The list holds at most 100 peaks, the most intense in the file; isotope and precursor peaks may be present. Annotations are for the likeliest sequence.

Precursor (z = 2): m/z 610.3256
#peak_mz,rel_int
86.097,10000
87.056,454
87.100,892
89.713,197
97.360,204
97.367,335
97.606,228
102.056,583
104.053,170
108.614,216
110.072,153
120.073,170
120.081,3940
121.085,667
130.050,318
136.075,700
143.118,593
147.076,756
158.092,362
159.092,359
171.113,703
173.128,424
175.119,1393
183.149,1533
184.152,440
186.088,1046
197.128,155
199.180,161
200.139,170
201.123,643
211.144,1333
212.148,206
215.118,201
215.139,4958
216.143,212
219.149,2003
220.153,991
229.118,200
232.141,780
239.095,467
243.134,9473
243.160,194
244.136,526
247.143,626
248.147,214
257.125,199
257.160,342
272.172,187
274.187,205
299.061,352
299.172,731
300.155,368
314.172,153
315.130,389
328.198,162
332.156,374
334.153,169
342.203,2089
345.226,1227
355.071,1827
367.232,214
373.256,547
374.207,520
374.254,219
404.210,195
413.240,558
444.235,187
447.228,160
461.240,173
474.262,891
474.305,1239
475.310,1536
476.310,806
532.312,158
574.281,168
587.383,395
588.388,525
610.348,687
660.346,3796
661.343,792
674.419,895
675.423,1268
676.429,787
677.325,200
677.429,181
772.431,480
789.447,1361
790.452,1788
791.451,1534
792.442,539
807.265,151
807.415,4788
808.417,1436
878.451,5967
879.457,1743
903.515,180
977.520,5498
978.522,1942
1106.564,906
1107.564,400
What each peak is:
| m/z | ion |
|---|---|
| 175.119 | y1 |
| 232.141 | y2 |
| 345.226 | y3 |
| 474.262 | y4 |
| 660.346 | y5 |
| 807.415 | y6 |
| 404.210 | y6 2+ |
| 878.451 | y7 |
| 977.520 | y8 |
| 1106.564 | y9 |
| 243.134 | b2 |
| 342.203 | b3 |
| 413.240 | b4 |
| 158.092 | y1-NH3 |
| 328.198 | y3-NH3 |
| 215.139 | a2 |
| 143.118 | int. VA-CO |
| 171.113 | int. VA |
| 201.123 | int. EV-CO |
| 229.118 | int. EV |
| 300.155 | int. EVA |
| 334.153 | int. FW |
| 447.228 | int. EVAF |
| 86.097 | imm L/I |
| 102.056 | imm E |
| 120.081 | imm F |
| 159.092 | imm W |
| 87.100 | imm L/I isotope |
| 121.085 | imm F isotope |
| 216.143 | a2 isotope |
| 244.136 | b2 isotope |
| 661.343 | y5 isotope |
| 808.417 | y6 isotope |
| 879.457 | y7 isotope |
| 978.522 | y8 isotope |
| 1107.564 | y9 isotope |
Proposed peptide: LEVAFWELGR, probability 99%
Modifications: none | Monoisotopic mass: 1218.6397 Da | Precursor mass error: -2.5 ppm | Share of listed intensity explained: 66% | Bonds covered: 9 of 9 | Protein: Aminopyrimidine aminohydrolase (Pden_0035, A1AY08) | Location: 214-223 | Protein's organism: Paracoccus denitrificans | Order not fixed by the main ion series: none

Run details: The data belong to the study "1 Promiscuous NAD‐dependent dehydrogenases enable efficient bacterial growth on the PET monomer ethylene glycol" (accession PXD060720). Organism(s): Paracoccus denitrificans SD1. The digest was prepared with trypsin. Mass spectrometer: Orbitrap Exploris 480. Fragmentation method: HCD.